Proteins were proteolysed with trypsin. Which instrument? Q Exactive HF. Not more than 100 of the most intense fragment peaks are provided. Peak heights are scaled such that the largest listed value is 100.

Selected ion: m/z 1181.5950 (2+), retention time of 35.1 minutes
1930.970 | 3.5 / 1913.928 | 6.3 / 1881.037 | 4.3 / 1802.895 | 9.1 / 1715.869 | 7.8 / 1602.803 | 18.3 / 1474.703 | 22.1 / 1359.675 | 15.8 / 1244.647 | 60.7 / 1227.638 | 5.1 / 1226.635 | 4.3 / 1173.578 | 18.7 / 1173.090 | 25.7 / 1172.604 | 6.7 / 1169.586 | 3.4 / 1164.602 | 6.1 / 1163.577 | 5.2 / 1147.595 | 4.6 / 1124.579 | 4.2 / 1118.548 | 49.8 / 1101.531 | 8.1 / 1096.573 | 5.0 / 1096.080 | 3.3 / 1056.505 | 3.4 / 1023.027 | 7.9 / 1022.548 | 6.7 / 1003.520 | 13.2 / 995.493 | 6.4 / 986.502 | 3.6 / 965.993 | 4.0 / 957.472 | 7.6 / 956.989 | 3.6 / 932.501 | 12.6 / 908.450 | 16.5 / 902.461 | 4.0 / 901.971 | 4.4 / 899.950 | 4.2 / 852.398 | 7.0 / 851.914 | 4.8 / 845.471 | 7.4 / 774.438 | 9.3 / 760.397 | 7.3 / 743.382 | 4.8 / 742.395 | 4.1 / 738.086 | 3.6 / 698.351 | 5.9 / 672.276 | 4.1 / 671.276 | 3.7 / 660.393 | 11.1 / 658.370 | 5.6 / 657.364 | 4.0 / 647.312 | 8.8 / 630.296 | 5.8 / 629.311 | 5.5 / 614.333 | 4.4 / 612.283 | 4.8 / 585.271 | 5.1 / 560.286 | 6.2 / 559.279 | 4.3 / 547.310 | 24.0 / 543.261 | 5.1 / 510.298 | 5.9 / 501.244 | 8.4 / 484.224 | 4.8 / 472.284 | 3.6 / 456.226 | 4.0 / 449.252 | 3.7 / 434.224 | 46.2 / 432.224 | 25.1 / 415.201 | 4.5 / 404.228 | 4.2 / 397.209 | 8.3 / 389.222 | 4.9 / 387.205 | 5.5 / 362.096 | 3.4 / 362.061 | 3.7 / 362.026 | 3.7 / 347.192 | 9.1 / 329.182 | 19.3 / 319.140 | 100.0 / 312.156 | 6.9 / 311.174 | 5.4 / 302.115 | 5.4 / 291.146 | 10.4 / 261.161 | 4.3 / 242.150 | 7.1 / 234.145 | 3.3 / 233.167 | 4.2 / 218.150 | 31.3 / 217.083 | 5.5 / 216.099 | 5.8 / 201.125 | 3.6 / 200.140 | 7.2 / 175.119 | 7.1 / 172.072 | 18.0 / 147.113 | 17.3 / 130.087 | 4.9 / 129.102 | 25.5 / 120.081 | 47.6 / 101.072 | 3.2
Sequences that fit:
#1 NGFIQSLKDDPSQSANLLSEAK 99%
Formula: C101H164N28O37 | Calculated mass: 2361.1812 Da | Precursor mass error: -2.4 ppm | Neutral mass: 2361.175 Da | Residues the ladder does not order: S12-Q13
Assigned peaks:
- 147.113: y1
- 218.150: y2
- 347.192: y3
- 434.224: y4
- 547.310: y5
- 660.393: y6
- 774.438: y7
- 845.471: y8
- 932.501: y9
- 1147.595: y11
- 1244.647: y12
- 1359.675: y13
- 1474.703: y14
- 1602.803: y15
- 1715.869: y16
- 1802.895: y17
- 901.971: y17²⁺
- 1930.970: y18
- 965.993: y18²⁺
- 1124.579: y21²⁺
- 172.072: b2
- 319.140: b3
- 432.224: b4
- 560.286: b5
- 647.312: b6
- 760.397: b7
- 1003.520: b9
- 1118.548: b10
- 851.914: b16²⁺
- 908.450: b17²⁺
- 129.102: y1-H2O
- 130.087: y1-NH3
- 200.140: y2-H2O
- 201.125: y2-NH3
- 329.182: y3-H2O
- 1226.635: y12-H2O
- 1913.928: y18-NH3
- 956.989: y18-H2O²⁺
- 957.472: y18-NH3²⁺
- 302.115: b3-NH3
- 415.201: b4-NH3
- 543.261: b5-NH3
- 629.311: b6-H2O
- 630.296: b6-NH3
- 742.395: b7-H2O
- 986.502: b9-NH3
- 1101.531: b10-NH3
- 291.146: a3
- 404.228: a4
- 1172.604: p-H2O²⁺
- 1173.090: p-NH3²⁺
- 216.099: internal QS
- 217.083: internal SE
- 242.150: internal IQ
- 261.161: internal FI
- 101.072: Q immonium
- 120.081: F immonium
- 1227.638: y12-H2O iso1